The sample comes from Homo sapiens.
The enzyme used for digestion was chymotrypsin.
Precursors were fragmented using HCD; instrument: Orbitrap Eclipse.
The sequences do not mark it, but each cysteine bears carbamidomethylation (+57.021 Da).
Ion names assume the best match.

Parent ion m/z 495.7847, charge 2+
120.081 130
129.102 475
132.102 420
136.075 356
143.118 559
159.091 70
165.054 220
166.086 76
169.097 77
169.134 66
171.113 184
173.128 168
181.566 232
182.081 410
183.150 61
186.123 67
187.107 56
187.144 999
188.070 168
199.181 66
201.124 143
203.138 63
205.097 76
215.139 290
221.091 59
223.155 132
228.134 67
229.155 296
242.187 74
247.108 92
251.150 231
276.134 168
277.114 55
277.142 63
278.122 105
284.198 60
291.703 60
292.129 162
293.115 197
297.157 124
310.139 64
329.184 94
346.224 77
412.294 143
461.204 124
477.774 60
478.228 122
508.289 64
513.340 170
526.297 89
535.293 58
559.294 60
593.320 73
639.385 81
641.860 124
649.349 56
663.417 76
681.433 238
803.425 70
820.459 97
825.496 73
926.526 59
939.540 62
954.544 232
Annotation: 143.118 a(2)+, 182.081 y(1)+, 136.075 immonium Y, 681.433 b(7)+, 293.115 y(2)-NH3+, 171.113 b(2)+, 513.340 b(5)+, 292.129 y(2)-H2O+, 412.294 b(4)+, 297.157 PAQ internal, 461.204 y(4)-NH3+, 478.228 y(4)+, 820.459 y(7)+, 663.417 b(7)-H2O+, 803.425 y(7)-NH3+, 310.139 y(2)+, 284.198 b(3)+
Interpretation: GLLKTPAQY
Confidence in the match: 99%
Elemental formula: C46H75N11O13
Calculated monoisotopic mass: 989.5546 Da
Explained intensity: 32%
Cleavages seen: 6 of 8
Order not shown by the fragments: G1-L2, P6-A7